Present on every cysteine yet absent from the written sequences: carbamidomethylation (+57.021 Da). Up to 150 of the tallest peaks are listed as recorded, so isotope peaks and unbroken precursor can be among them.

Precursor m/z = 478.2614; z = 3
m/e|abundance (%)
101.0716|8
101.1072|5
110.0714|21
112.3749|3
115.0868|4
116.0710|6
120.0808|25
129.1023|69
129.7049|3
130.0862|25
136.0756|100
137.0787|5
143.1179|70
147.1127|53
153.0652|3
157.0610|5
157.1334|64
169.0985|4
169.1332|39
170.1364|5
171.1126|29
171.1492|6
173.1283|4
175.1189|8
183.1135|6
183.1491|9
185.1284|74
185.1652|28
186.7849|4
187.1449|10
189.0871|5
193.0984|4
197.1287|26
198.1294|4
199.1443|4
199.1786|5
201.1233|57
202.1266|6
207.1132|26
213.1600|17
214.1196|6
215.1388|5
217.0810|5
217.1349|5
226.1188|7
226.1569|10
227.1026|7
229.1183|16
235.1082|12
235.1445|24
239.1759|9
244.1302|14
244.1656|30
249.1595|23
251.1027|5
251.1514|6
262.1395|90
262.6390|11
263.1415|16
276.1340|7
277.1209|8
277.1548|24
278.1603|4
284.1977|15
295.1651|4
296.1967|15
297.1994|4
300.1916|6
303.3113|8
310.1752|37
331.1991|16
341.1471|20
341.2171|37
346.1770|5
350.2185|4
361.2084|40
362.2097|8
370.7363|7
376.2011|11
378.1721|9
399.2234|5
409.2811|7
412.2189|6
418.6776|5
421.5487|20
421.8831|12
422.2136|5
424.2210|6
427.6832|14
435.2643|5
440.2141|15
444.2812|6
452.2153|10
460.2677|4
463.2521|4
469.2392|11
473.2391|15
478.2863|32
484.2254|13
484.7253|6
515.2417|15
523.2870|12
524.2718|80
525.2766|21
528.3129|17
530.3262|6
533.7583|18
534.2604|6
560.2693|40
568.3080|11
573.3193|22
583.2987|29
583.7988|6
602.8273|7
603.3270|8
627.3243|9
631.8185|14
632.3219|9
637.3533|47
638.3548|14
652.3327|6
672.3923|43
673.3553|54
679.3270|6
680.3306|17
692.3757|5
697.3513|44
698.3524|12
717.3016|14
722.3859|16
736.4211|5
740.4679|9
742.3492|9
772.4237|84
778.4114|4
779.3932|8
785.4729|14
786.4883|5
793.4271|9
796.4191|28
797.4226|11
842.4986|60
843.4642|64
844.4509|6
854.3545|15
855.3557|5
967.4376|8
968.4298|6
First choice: DLKPENVLYVDK [0.99]
Theoretical neutral mass: 1431.7609 Da; Bond coverage: 7 of 11; Order taken from the database: D1-L2, K3-N6
Identified fragments:
ion	m/z
imm(K)	101.1072
y1-H2O	129.1023
y1-NH3	130.0862
imm(Y)	136.0756
imm(Y)+i	137.0787
y1	147.1127
a2	201.1233
a2+i	202.1266
b2	229.1183
y2-H2O	244.1302
y2	262.1395
y2+i	263.1415
y5-H2O(2+)	310.1752
internal PEN	341.1471
y3	361.2084
y3+i	362.2097
internal PENV	440.2141
internal KPEN	469.2392
y4	524.2718
y4+i	525.2766
y10(2+)	602.8273
y10(2+)+i	603.3270
y5	637.3533
y5+i	638.3548
b6-NH3	680.3306
b6	697.3513
b6+i	698.3524
y6	736.4211
b7-H2O	778.4114
b7-NH3	779.3932
b7	796.4191
b7+i	797.4226

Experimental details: The protein sample was treated with trypsin for digestion. The experiment used HCD for fragmentation.